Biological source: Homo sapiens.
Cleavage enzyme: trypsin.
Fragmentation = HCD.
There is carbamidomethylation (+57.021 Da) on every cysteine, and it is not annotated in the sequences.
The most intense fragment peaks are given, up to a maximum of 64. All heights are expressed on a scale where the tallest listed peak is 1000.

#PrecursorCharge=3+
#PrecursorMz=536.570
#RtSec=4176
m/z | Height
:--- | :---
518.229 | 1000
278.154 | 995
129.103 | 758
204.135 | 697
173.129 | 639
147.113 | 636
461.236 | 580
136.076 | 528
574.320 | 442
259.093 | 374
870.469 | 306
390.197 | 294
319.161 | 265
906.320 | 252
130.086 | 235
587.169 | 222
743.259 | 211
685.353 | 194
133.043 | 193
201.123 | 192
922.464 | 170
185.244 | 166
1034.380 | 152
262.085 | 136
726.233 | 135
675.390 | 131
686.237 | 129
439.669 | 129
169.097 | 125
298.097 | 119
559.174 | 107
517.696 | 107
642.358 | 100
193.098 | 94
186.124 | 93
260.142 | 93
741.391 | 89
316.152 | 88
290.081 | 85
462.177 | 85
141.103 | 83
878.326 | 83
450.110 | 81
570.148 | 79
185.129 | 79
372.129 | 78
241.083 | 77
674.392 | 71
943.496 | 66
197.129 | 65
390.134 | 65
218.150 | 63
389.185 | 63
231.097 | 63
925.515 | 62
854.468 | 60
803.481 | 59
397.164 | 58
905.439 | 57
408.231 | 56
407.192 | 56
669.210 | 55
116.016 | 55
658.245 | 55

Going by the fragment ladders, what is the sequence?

The precursor at m/z 536.570 with charge 3+ has a neutral mass of 1606.688 Da.

y series from the C-terminal end, starting value H2O + H+ (19.018):
y1 147.113: +128.095 = K
y2 204.135: +57.022 = G
y3 319.161: +115.026 = D
y4 390.197: +71.036 = A
y5 461.236: +71.039 = A
y6 574.320: +113.084 = L/I
y 922.464: +348.144 = an unresolved gap
Remaining mass between the last y ion and MH+: 685.23 = an unresolved gap

For the b series, read from the N-terminus and start from a proton (1.007):
b2 290.081: +289.074 = possibly C(+57.02) + E (order not shown)
b3 450.110: +160.029 = C(+57.02)
b4 587.169: +137.059 = H
b5 686.237: +99.068 = V
b6 743.259: +57.022 = G
b7 906.320: +163.061 = Y
b8 1034.380: +128.060 = Q

Result: {289.074}CHVGYQLAADGK, incomplete where a mass is shown. L stands for leucine or isoleucine, which have the same mass.

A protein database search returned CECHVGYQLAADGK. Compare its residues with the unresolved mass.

289.074 Da is C(cam)E, whose residues add up to 289.073.
Calculated mass 1606.687 Da; observed 1606.688 Da.

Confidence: high, 99%
Peak annotations: 129.103 y1-H2O, 130.086 y1-NH3, 133.043 a1, 136.076 Imm-Y, 147.113 y1, 185.129 LA internal, 186.124 y2-H2O, 204.135 y2, 262.085 a2, 290.081 b2, 298.097 CH internal, 319.161 y3, 372.129 b6 2+, 390.197 y4, 397.164 CHV internal, 450.110 b3, 461.236 y5, 517.696 b8 2+, 559.174 a4, 574.320 y6, 587.169 b4, 658.245 a5, 685.353 y7-NH3, 686.237 b5, 743.259 b6, 878.326 a7, 905.439 y9-NH3, 906.320 b7, 922.464 y9, 1034.380 b8